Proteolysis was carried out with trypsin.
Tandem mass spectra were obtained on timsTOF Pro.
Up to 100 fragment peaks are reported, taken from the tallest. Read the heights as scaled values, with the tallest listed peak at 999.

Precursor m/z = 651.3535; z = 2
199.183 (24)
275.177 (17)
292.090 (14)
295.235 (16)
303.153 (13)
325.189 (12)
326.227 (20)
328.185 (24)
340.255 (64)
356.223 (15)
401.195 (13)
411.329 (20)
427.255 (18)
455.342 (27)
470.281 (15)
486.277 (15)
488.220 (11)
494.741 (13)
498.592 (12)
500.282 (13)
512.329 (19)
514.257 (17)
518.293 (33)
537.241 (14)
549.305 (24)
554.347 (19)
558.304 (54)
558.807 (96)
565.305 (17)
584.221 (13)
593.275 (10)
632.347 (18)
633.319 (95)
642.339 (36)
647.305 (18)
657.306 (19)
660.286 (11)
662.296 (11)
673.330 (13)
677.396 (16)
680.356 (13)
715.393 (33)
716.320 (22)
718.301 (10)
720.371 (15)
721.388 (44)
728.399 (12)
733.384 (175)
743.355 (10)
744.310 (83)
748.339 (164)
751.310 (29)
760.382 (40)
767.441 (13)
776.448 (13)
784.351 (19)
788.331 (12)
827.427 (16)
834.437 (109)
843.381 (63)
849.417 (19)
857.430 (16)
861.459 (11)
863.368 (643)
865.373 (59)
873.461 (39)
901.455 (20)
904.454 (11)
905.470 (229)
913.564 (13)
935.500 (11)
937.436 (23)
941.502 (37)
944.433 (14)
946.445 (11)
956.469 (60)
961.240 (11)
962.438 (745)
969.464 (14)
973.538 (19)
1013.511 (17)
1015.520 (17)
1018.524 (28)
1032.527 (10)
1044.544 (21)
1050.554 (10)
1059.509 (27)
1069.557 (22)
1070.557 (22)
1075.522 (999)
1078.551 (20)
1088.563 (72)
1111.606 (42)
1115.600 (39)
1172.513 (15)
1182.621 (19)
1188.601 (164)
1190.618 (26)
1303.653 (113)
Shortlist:
- ILLVDDDRELT (probable)
PTMs: none | Elemental formula: C56H96N14O21 | Calculated mass: 1300.6874 Da | Mass error: +3.8 ppm | Bond coverage: 9 of 10 | Measured neutral mass: 1300.692 Da | Specificity: one end was not made by the enzyme | Residues whose order the peaks leave open: R8-E9
Peak identities: a2 = 199.183, internal LVD = 328.185, b3 = 340.255, y4-H2O = 500.282, internal DREL = 514.257, y4 = 518.293, b5 = 554.347, y5 = 633.319, prec-H2O²⁺ = 642.339, y6 = 748.339, y7 = 863.368, y8-H2O = 944.433, y8 = 962.438, b9 = 1069.557, b9 13C = 1070.557, y9 = 1075.522, b10 = 1182.621, y10 = 1188.601